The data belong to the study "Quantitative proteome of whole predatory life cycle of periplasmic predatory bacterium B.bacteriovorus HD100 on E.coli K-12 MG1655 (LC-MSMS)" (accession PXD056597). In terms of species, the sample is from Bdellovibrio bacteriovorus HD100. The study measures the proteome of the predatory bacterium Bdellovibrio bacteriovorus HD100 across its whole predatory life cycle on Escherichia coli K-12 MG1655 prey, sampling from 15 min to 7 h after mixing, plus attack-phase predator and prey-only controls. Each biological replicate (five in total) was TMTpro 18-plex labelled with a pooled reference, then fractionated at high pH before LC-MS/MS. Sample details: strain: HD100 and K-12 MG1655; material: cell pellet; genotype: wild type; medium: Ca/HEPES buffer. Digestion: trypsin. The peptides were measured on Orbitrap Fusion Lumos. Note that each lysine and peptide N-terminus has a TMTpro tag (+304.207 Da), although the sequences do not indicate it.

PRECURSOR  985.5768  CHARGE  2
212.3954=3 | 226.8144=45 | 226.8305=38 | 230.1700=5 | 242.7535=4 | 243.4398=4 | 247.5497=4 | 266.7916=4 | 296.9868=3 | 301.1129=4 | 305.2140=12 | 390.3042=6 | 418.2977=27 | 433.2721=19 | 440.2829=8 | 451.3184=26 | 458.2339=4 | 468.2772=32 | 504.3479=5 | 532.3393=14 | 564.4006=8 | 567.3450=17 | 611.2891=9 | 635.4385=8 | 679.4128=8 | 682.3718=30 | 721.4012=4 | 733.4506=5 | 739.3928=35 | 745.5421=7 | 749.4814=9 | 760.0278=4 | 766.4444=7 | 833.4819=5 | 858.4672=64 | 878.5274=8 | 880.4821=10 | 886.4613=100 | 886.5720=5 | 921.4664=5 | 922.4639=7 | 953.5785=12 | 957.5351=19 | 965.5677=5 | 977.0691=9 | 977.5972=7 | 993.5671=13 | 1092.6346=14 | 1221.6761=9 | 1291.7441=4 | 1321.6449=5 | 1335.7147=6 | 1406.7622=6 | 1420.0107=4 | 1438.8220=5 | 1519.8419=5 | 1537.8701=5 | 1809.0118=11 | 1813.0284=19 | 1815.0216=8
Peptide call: QVFSNLVENAIK
Confidence in the match: 0.99
Mods: only the fixed ones
Error: -5.2 ppm
Explained intensity: 28%
Backbone bonds with an ion: 11 of 11
Protein: histidine kinase (Bd3359, Q6MI20)
Taxon: Bdellovibrio bacteriovorus
Order taken from the database: none
Fragment matches: 451.3184 [y1]; 564.4006 [y2]; 635.4385 [y3]; 749.4814 [y4]; 878.5274 [y5]; 977.5972 [y6]; 1291.7441 [y9]; 1438.8220 [y10]; 1537.8701 [y11]; 433.2721 [b1]; 532.3393 [b2]; 679.4128 [b3]; 766.4444 [b4]; 880.4821 [b5]; 993.5671 [b6]; 1092.6346 [b7]; 1221.6761 [b8]; 1335.7147 [b9]; 1406.7622 [b10]; 1519.8419 [b11]; 504.3479 [a2]; 965.5677 [a6]; 977.0691 [parent-17^2]; 305.2140 [tag ion]